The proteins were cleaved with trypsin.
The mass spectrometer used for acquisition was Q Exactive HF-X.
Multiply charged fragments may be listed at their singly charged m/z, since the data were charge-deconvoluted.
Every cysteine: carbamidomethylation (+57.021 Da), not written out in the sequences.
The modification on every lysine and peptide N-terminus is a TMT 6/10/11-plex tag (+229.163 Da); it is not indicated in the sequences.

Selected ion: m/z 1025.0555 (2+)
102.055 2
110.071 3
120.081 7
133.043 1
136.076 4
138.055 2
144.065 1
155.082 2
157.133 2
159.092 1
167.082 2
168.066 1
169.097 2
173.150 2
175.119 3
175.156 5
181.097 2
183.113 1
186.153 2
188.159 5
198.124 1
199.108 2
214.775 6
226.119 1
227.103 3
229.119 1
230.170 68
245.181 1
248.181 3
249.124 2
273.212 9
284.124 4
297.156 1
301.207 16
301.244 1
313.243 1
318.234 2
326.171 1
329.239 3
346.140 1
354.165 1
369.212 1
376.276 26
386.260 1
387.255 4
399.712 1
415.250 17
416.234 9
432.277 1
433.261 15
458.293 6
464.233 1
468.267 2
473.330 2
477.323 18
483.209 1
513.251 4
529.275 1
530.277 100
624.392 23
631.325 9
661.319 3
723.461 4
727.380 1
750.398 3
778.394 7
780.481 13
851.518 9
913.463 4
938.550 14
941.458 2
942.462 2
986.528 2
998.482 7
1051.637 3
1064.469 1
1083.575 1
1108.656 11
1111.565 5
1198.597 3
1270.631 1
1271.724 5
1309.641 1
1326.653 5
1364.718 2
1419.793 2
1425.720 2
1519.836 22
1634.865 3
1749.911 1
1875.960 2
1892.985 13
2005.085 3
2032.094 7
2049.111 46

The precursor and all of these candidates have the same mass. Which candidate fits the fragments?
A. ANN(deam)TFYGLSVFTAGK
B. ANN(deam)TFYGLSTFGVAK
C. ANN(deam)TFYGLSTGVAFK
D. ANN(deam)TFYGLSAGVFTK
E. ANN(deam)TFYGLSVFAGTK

D fits best. Matched b and y ions: 17 for A, 17 for B, 17 for C, 23 for D and 18 for E.

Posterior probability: 98%
Matched peaks: {"y_1": 376.276, "y_2": 477.323, "y_3": 624.392, "y_4": 723.461, "y_5": 780.481, "y_6": 851.518, "y_7": 938.550, "y_8": 1051.637, "y_9": 1108.656, "y_10": 1271.724, "y_12": 1519.836, "y_13": 1634.865, "b_1": 301.207, "b_2": 415.250, "b_3": 530.277, "b_4": 631.325, "b_5": 778.394, "b_6": 941.458, "b_7": 998.482, "b_8": 1111.565, "b_9": 1198.597, "b_11": 1326.653, "b_12": 1425.720, "b_3-NH3": 513.251, "a_1": 273.212, "a_2": 387.255, "a_5": 750.398, "a_6": 913.463, "p": 2049.111, "TF internal": 249.124, "imm F": 120.081, "imm Y": 136.076, "tag ion": 230.170}